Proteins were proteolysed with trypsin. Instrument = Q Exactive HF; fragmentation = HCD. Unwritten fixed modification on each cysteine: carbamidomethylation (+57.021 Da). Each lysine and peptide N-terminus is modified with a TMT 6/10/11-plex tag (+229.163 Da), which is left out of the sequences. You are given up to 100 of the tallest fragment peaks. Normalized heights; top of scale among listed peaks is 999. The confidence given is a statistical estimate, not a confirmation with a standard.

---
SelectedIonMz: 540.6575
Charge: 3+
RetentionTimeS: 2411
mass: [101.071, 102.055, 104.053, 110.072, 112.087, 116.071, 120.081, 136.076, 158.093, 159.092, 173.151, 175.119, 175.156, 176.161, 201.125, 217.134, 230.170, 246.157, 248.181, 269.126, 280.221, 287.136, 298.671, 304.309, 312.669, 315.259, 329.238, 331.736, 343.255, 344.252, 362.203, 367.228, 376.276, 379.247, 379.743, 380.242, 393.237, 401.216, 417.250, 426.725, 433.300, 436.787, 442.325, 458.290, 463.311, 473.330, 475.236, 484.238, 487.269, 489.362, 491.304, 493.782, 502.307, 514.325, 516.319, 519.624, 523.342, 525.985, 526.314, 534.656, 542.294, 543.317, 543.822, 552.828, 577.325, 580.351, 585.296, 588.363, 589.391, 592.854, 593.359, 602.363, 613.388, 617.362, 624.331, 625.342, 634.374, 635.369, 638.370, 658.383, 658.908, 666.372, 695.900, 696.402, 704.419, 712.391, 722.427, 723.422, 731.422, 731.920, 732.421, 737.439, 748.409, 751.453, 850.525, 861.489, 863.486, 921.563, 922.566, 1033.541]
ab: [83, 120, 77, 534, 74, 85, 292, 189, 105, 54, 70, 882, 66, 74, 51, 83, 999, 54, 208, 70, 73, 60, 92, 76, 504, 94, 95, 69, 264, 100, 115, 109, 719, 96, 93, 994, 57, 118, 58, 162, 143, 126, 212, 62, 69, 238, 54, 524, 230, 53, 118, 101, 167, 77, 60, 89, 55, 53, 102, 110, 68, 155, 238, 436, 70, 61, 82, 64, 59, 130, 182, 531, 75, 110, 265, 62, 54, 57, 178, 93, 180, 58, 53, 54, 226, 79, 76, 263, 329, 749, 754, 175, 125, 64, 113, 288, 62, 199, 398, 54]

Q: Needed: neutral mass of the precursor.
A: Taking the proton mass 1.00728 off the m/z and then multiplying by 3 gives 1618.951 Da.

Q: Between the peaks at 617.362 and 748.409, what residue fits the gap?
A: A difference of 131.047 is observed; it matches methionine (M), residue mass 131.040.

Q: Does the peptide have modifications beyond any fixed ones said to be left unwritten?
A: No, none to report.

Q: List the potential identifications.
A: KGDIMTVLER
Match confidence: very strong

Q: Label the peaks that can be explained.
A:
- 175.12: y1 +R
- 417.25: y3 +LE
- 516.32: y4 +V
- 617.36: y5 +T
- 748.41: y6 +M
- 861.49: y7 +I
- 1033.54: y9 +GD
- 380.24: b3++ +KGD
- 436.79: b4++ +I
- 502.31: b5++ +M
- 552.83: b6++ +T
- 602.36: b7++ +V
- 658.91: b8++ +L
- 723.42: b9++ +E
- 158.09: y1-NH3
- 287.14: y2-NH3
- 493.78: b5-NH3++
- 543.82: b6-H2O++
- 593.36: b7-H2O++
- 534.66: parent-H2O+++
- 102.06: imm. E
- 104.05: imm. M
- 112.09: imm. R-NH3
- 230.17: whole tag

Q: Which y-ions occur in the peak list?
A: y1, y3, y4, y5, y6, y7 and y9.

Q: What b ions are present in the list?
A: b3, b4, b5, b6, b7, b8 and b9.

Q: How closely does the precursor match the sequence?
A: Error in ppm: +1.5 (calculated m/z 540.6567).